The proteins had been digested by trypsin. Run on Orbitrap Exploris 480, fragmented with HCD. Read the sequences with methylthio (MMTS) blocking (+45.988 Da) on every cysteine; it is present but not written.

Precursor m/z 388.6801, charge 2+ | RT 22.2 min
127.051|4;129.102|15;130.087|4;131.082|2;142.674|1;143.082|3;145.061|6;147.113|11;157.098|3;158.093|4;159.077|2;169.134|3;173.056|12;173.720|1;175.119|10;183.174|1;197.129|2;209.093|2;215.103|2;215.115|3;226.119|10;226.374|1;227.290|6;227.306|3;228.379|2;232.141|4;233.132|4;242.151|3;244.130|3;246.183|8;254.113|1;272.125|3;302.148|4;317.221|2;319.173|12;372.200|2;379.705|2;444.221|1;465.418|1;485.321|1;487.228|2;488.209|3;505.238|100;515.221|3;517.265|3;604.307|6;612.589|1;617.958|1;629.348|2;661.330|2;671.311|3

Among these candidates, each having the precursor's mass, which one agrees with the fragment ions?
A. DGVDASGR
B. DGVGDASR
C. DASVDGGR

It is A, DGVDASGR.

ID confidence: 0.99
Assignments:
- int GV-28, 129.10
- int AS-28, 131.08
- a2, 145.06
- int GV, 157.10
- y1-17, 158.09
- int AS, 159.08
- b2, 173.06
- y1, 175.12
- int VD, 215.10
- y2-17, 215.12
- y2, 232.14
- a3, 244.13
- b3-18, 254.11
- b3, 272.13
- y3-17, 302.15
- y3, 319.17
- y4-18, 372.20
- y5-18, 487.23
- y5-17, 488.21
- y5, 505.24
- y6, 604.31
- y7, 661.33